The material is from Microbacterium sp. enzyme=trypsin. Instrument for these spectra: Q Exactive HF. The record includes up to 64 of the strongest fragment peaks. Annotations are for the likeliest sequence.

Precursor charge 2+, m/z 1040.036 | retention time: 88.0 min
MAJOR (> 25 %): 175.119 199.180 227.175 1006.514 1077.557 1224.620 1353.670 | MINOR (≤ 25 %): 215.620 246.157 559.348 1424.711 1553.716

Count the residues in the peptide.
20 residues.

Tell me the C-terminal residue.
R (arginine).

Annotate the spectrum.
y1 = 175.119, y2 = 246.157, y5 = 559.348, y10 = 1006.514, y11 = 1077.557, y12 = 1224.620, y13 = 1353.670, y14 = 1424.711, y15 = 1553.716, b2 = 227.175, a2 = 199.180

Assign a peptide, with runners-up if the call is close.
- LLLDAEAEFAGTSSDTVIAR (very strong, 99%)

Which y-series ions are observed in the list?
y1, y2, y5, y10, y11, y12, y13, y14 and y15.

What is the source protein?
MoxR-like ATPase (MLI01_16150, A0A4Y4B8H6, Microbacterium maritypicum), residues 290 to 309 (not unique: other genes encoding it, 1).

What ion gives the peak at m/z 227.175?
m/z 227.175 = b2; the first 2 residues (LL), charge 1+.

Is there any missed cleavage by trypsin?
No missed cleavages.